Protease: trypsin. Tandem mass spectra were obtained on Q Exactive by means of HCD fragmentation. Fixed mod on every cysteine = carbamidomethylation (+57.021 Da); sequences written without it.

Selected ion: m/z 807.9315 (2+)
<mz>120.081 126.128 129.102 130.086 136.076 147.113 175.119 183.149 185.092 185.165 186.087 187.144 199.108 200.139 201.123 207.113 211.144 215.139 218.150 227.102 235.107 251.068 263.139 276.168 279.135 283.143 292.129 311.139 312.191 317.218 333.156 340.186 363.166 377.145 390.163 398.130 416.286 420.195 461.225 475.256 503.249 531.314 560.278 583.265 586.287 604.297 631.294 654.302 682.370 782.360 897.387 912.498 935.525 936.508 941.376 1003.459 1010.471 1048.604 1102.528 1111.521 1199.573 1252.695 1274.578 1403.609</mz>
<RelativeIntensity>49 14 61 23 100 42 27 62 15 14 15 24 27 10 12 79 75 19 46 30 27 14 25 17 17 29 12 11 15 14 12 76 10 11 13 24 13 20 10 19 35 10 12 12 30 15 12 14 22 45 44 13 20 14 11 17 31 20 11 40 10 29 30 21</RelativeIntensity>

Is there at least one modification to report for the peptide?
Nope.

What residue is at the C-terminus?
It is lysine (K).

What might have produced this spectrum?
AYQGFLEFKDVVAK (0.99)

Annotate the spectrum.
{"147.113": "y1", "218.150": "y2", "317.218": "y3", "416.286": "y4", "531.314": "y5", "935.525": "y8", "1048.604": "y9", "1252.695": "y11", "235.107": "b2", "363.166": "b3", "1199.573": "b10", "129.102": "y1-H2O", "130.086": "y1-NH3", "200.139": "y2-H2O", "201.123": "y2-NH3", "682.370": "y12-NH3++", "207.113": "a2", "333.156": "int(QGF)", "120.081": "imm. F", "136.076": "imm. Y"}